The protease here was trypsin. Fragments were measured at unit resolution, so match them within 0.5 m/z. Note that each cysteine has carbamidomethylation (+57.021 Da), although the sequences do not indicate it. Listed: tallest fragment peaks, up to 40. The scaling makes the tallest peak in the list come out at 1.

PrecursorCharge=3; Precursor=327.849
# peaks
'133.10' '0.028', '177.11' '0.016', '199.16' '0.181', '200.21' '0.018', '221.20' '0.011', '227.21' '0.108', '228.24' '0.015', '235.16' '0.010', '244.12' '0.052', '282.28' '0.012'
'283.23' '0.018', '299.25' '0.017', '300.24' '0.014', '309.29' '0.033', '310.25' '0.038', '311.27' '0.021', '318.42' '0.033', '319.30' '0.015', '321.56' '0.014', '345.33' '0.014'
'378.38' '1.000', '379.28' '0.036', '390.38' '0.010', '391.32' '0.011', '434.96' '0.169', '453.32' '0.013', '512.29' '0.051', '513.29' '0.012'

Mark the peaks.
- 244.12: y2
- 512.29: y4
- 378.38: y6(2+)
- 434.96: y7(2+)
- 227.21: b2
- 199.16: a2
- 513.29: y4 13C

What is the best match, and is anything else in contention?
LIGWMHPK, probability 0.99

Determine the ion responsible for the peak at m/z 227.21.
You are looking at b2 at m/z 227.21, which corresponds to the first 2 residues (LI), charge 1+.

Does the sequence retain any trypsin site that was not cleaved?
Zero.

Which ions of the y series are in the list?
y2, y4, y6 and y7.

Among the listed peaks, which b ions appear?
b2.